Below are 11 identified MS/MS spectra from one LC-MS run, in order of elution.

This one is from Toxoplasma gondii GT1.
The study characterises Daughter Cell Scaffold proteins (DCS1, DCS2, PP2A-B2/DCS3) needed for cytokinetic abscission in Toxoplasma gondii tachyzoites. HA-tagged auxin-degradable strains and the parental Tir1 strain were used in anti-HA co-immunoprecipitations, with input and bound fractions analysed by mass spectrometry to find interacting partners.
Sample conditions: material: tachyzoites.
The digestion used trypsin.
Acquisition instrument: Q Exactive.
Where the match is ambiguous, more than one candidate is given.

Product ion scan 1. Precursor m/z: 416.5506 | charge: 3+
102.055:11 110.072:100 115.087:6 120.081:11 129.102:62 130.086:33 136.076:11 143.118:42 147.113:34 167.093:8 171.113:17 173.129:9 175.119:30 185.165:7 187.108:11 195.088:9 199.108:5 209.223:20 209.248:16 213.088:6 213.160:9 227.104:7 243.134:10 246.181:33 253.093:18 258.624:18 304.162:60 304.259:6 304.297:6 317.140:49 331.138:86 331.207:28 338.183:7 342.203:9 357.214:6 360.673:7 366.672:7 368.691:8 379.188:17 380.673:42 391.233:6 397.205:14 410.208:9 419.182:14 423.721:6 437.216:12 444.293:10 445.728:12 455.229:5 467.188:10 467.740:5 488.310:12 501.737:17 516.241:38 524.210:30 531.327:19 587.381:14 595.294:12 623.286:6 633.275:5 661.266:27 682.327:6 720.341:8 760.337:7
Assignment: HDVDGHVIEVK
Estimated confidence: almost certain
Cleavages seen: 8 of 10; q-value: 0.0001; Measured neutral mass: 1246.630 Da; Order not fixed by the main ion series: H1-D2, V3-D4
Matched peaks: imm E (102.055) | imm H (110.072) | y1-H2O (129.102) | y1-NH3 (130.086) | y1 (147.113) | GH-CO internal (167.093) | VI-CO internal (185.165) | GH internal (195.088) | VI internal (213.160) | IE internal (243.134) | y2 (246.181) | b2 (253.093) | b6++ (331.138) | VIE internal (342.203) | y3-H2O (357.214) | b7++ (380.673) | y7++ (391.233) | b8++ (437.216) | b4 (467.188) | y4 (488.310) | b9++ (501.737) | b5 (524.210) | y5 (587.381) | a6 (633.275) | b6 (661.266) | b7 (760.337)

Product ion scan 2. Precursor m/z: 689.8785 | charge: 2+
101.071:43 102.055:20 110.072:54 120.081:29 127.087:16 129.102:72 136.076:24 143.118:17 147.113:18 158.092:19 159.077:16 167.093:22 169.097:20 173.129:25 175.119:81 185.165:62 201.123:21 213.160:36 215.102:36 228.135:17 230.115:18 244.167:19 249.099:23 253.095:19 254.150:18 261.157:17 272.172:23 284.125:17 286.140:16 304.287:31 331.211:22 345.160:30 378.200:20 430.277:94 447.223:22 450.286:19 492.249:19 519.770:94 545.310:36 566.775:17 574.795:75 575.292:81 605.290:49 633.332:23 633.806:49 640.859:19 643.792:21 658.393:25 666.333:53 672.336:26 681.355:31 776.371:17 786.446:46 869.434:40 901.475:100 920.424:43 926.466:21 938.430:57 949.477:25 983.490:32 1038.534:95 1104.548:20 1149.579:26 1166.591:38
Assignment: IVQHDQIDVGVR
Estimated confidence: almost certain
Cleavages seen: 10 of 11; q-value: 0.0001; Measured neutral mass: 1377.742 Da; Order not fixed by the main ion series: G10-V11
Matched peaks: imm Q (101.071) | imm H (110.072) | y1-NH3 (158.092) | y1 (175.119) | a2 (185.165) | b2 (213.160) | DV internal (215.102) | VQ internal (228.135) | HD internal (253.095) | y3 (331.211) | y4 (430.277) | y9++ (519.770) | y5 (545.310) | y10-H2O++ (574.795) | b5-H2O (575.292) | y11++ (633.332) | y6 (658.393) | p-NH3++ (681.355) | y7 (786.446) | y8 (901.475) | b8 (949.477) | y9 (1038.534) | y10-NH3 (1149.579) | y10 (1166.591)

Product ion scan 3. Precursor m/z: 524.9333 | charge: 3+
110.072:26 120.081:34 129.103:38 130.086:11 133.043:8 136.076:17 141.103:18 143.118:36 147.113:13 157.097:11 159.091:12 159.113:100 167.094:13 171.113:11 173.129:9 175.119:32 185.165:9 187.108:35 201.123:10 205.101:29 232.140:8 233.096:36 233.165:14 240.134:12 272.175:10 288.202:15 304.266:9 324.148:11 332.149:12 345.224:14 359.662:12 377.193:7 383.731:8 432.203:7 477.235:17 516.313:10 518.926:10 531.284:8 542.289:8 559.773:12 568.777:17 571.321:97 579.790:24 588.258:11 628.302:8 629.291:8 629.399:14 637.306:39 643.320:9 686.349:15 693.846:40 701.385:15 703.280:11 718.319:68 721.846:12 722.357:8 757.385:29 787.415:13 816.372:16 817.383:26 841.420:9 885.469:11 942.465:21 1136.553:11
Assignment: SVLDGSEKADPEIGR
Estimated confidence: almost certain
Cleavages seen: 10 of 14; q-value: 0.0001; Measured neutral mass: 1571.778 Da; Order not fixed by the main ion series: S1-V2, G5-E7, P11-E12
Matched peaks: a2 (159.113) | y1 (175.119) | b2 (187.108) | y2 (232.140) | y3 (345.224) | p-H2O+++ (518.926) | y5 (571.321) | y11++ (579.790) | y12-H2O++ (628.302) | y12++ (637.306) | y6 (686.349) | y13++ (693.846) | y7 (757.385) | y8 (885.469)

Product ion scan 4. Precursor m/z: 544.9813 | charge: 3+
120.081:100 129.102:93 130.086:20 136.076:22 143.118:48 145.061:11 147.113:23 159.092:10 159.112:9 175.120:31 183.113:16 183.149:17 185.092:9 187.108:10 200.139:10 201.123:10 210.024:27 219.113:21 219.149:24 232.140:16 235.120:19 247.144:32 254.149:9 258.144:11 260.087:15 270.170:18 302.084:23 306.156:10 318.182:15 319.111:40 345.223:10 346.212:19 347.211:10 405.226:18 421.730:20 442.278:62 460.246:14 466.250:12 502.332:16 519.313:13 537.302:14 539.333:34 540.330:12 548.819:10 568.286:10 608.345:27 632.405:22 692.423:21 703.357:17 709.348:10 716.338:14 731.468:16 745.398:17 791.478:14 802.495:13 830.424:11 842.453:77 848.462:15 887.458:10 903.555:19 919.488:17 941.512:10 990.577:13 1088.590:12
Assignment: KAFVVFVPHAVYQK
Estimated confidence: almost certain
Cleavages seen: 9 of 13; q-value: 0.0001; Measured neutral mass: 1631.922 Da; Order not fixed by the main ion series: K1-A2, V11-Q13
Matched peaks: imm F (120.081) | y1-H2O (129.102) | y1-NH3 (130.086) | imm Y (136.076) | y1 (147.113) | b2-NH3 (183.113) | b2 (200.139) | y2-NH3 (258.144) | PHA internal (306.156) | AFV internal (318.182) | FVV internal (346.212) | b3 (347.211) | VPHA internal (405.226) | y7++ (421.730) | y4 (537.302) | b10++ (548.819) | PHAVY internal (568.286) | y5 (608.345) | y6 (745.398) | b7 (791.478) | y7 (842.453) | y8 (941.512) | y9 (1088.590)

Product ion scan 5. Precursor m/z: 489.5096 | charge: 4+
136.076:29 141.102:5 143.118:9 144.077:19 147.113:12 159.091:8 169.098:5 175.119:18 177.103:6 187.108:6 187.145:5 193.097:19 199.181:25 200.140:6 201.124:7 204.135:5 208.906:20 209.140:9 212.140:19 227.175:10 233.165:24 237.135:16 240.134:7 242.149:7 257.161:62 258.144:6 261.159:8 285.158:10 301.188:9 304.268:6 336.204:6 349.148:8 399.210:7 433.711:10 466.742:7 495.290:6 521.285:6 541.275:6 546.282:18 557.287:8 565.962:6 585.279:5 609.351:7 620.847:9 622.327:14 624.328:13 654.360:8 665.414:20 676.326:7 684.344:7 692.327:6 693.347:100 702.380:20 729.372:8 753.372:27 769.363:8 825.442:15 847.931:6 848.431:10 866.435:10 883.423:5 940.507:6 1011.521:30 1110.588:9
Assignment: LFGYQVHVWC[Carbamidomethyl]PRPPAK
Estimated confidence: highly likely
Cleavages seen: 7 of 15; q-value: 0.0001; Measured neutral mass: 1954.009 Da; Order not fixed by the main ion series: L1-F2, G3-V6, P11-A15
Matched peaks: imm Y (136.076) | y1 (147.113) | imm W (159.091) | y2-H2O (200.140) | y2-NH3 (201.124) | a2 (233.165) | b2 (261.159) | VHV internal (336.204) | y10++ (624.328) | y6 (665.414) | y12-NH3++ (729.372) | y7 (825.442) | y14++ (847.931) | y14++ isotope (848.431) | y8 (1011.521) | y9 (1110.588)

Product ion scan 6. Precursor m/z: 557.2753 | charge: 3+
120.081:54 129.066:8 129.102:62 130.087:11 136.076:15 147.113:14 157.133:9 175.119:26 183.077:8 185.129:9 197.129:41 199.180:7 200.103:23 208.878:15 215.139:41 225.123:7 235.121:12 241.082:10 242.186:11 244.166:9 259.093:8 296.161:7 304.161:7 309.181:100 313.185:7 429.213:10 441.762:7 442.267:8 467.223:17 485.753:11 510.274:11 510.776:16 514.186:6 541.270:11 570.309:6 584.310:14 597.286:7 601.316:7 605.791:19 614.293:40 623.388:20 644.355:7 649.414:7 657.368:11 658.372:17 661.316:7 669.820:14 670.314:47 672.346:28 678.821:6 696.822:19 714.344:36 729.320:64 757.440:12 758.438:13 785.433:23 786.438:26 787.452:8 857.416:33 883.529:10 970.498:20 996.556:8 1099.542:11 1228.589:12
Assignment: ELAQEELKDFYER
Estimated confidence: almost certain
Cleavages seen: 11 of 12; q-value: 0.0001; Measured neutral mass: 1668.804 Da; Order not fixed by the main ion series: E1-L2
Matched peaks: imm F (120.081) | imm Y (136.076) | LA-CO internal (157.133) | y1 (175.119) | LA internal (185.129) | AQ internal (200.103) | a2 (215.139) | b2-H2O (225.123) | EE-H2O internal (241.082) | LK internal (242.186) | EE internal (259.093) | b3-H2O (296.161) | y2 (304.161) | LAQ internal (313.185) | y6++ (429.213) | y3 (467.223) | y7++ (485.753) | y8-H2O++ (541.270) | y9-H2O++ (605.791) | y4 (614.293) | y10-H2O++ (669.820) | y10-NH3++ (670.314) | y10++ (678.821) | y11++ (714.344) | y5 (729.320) | y6 (857.416) | y7 (970.498) | y8 (1099.542) | y9 (1228.589)

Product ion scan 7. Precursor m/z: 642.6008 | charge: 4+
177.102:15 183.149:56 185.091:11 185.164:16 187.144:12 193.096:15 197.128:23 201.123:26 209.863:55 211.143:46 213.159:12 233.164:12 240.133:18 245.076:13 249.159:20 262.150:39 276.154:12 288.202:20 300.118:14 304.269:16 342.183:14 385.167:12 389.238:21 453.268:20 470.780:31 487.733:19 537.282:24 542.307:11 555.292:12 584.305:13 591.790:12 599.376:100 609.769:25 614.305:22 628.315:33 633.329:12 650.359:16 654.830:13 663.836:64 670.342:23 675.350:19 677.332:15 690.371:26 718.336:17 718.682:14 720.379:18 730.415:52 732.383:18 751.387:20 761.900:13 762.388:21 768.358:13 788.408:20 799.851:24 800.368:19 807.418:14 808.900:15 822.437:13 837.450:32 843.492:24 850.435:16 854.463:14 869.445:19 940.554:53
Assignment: YIHKVPATDTEALTSPLMPLLEK
Estimated confidence: highly likely
Cleavages seen: 10 of 22; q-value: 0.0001; Measured neutral mass: 2566.374 Da; Order not fixed by the main ion series: Y1-K4, V5-E11, T14-S15, P19-L20, E22-K23
Matched peaks: a2 (249.159) | y2 (276.154) | PLM internal (342.183) | PATD internal (385.167) | y3 (389.238) | PLLE internal (453.268) | y8++ (470.780) | b4 (542.307) | y5 (599.376) | b11++ (628.315) | b12-H2O++ (654.830) | b12++ (663.836) | b13++ (720.379) | y6 (730.415) | b14-H2O++ (761.900) | b14-NH3++ (762.388) | y7 (843.492) | y8 (940.554)

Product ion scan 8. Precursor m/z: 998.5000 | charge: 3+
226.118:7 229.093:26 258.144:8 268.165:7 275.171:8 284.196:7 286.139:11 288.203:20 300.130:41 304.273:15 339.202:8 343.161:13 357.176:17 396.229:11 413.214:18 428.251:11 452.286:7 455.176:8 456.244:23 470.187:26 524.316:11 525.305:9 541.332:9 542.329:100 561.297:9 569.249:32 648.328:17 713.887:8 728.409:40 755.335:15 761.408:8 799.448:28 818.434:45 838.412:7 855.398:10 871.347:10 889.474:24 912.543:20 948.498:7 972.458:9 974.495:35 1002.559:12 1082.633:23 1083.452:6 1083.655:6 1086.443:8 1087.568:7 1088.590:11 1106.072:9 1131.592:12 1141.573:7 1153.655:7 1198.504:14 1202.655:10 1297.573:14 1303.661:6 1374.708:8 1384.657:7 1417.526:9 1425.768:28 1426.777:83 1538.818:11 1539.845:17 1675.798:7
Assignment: NNAIVGNIGHFDNEVDMAGLLAWPGIQK
Estimated confidence: highly likely
Cleavages seen: 9 of 27; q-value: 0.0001; Measured neutral mass: 2992.478 Da; Order not fixed by the main ion series: V5-D16, M17-A18, G19-L21, P24-I26, Q27-K28
Matched peaks: b2 (229.093) | y2-NH3 (258.144) | PGI internal (268.165) | y2 (275.171) | AIV internal (284.196) | b3 (300.130) | NEV internal (343.161) | b4 (413.214) | y4-NH3 (428.251) | y5-NH3 (525.305) | y5 (542.329) | y6 (728.409) | y7 (799.448) | b16++ (855.398) | y10 (1082.633) | y26-NH3++ (1374.708)

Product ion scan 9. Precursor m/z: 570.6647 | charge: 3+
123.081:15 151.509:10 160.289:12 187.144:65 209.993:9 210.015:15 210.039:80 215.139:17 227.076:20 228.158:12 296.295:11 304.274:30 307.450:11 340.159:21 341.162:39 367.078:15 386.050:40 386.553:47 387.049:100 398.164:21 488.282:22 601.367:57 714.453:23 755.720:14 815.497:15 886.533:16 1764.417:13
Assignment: TIGPQDVLATLLNNLK
Estimated confidence: highly likely
Cleavages seen: 6 of 15; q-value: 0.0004; Measured neutral mass: 1708.972 Da; Order not fixed by the main ion series: T1-I2, G3-L8, N13-K16
Matched peaks: a2 (187.144) | b2 (215.139) | GPQD internal (398.164) | y4 (488.282) | y5 (601.367) | y6 (714.453) | y7 (815.497) | y8 (886.533)

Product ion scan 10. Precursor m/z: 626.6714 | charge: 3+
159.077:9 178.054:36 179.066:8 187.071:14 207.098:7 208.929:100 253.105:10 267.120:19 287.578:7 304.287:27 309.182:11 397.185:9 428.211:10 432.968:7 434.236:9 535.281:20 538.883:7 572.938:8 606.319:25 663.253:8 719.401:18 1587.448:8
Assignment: DAAGLVVFASEVLATTASR
Estimated confidence: highly likely
Cleavages seen: 6 of 18; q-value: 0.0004; Measured neutral mass: 1876.992 Da; Order not fixed by the main ion series: D1-A2, A3-L5, V6-V12, T16-R19
Matched peaks: a2 (159.077) | b2 (187.071) | b5 (428.211) | y4 (434.236) | y5 (535.281) | y6 (606.319) | y7 (719.401)

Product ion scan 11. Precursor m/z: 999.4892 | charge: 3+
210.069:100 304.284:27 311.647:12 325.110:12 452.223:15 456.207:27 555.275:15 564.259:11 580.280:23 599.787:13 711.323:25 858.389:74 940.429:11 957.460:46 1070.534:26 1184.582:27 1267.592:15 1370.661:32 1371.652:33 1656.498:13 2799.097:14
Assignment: DASSLVNADDPSVLEIWNLVFMQYNR
Estimated confidence: highly likely
Cleavages seen: 8 of 25; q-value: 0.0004; Measured neutral mass: 2995.446 Da; Order not fixed by the main ion series: D1-I16, Y24-R26
Matched peaks: y3 (452.223) | b5-H2O (456.207) | b6-H2O (555.275) | y4 (580.280) | y5 (711.323) | y6 (858.389) | y7-NH3 (940.429) | y7 (957.460) | y8 (1070.534) | y9 (1184.582) | y10 (1370.661)